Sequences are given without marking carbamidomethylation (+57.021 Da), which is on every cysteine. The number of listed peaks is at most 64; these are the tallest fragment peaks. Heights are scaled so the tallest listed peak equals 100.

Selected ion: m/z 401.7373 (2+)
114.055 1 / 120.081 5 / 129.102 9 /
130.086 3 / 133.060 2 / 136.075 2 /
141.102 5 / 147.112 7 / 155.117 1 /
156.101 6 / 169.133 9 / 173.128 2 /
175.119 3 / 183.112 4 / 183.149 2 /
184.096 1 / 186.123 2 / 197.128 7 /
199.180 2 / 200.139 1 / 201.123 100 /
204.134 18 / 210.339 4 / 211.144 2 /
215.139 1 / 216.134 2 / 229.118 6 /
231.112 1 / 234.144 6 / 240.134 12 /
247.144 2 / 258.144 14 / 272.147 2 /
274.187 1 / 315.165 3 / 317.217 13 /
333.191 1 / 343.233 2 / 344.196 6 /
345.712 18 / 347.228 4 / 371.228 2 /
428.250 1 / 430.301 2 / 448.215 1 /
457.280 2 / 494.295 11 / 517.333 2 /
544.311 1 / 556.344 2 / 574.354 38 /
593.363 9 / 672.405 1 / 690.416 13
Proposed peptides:
1) DIGSIIGK (99%)
Mods: none
Calculated monoisotopic mass: 801.4596 Da
Precursor mass error: +0.5 ppm
Matched intensity: 58%
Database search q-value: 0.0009
Source protein: Poly(RC)-binding protein 3-like (LOC116296707, A0A6P8HW35)
Location: 121-128
Observed mass: 801.460 Da
Fragment matches: a2 at 201.123; y6 at 574.354; y2 at 204.134; a3 at 258.144; y3 at 317.217; y1-H2O at 129.102; y1 at 147.112; b2 at 229.118; y1-NH3 at 130.086; y2-H2O at 186.123; y5 at 517.333; y4 at 430.301; y6-H2O at 556.344; IGSI internal at 371.228

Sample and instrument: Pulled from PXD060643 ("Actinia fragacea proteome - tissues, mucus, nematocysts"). The sample was sourced from Actinia fragacea. Proteome survey of the sea anemone Actinia fragacea, comparing the venomous nematocyst extract with four tissues (acrorhagi, tentacles, mesenteric filaments, column) and mucus secretion. Nematocysts were isolated from pooled tentacles of specimen batches, and tissues and mucus were dissected from three specimens, to catalogue toxins, antimicrobial peptides and other bioactive proteins. Experimental condition: material: nematocysts; extract: SDT buffer protein extract, trypsin digest. Cleaved with trypsin. These spectra were measured on Q Exactive HF.